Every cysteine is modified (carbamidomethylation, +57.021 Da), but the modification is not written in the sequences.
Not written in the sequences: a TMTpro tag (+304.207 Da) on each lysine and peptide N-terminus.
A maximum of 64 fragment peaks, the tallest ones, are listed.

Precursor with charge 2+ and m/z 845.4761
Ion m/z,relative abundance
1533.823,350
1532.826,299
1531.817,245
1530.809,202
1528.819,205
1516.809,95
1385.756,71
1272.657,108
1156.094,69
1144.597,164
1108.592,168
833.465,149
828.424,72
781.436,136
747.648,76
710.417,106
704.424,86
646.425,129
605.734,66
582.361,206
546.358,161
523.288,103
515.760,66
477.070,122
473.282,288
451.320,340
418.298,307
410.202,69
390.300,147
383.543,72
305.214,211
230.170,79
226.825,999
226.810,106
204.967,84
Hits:
- LQGTEFQMK [high, 99%]
PTMs: only the fixed ones
Precursor mass error: -2.4 ppm
Measured neutral mass: 1688.938 Da
Stretches of unproven order: G3-T4
Peak assignments:
mz,ion
305.214,intact tag
390.300,a1
418.298,b1
451.320,y1
546.358,b2
582.361,y2
704.424,b4
710.417,y3
833.465,b5
1108.592,b7
1144.597,y7
1272.657,y8

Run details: The sample was obtained from Bdellovibrio bacteriovorus HD100. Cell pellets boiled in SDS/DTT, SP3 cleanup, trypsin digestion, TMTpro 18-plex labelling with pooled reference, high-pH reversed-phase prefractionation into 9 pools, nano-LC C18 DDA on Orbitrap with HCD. Peptides were generated by digestion with trypsin. MS/MS acquired on Orbitrap Fusion Lumos.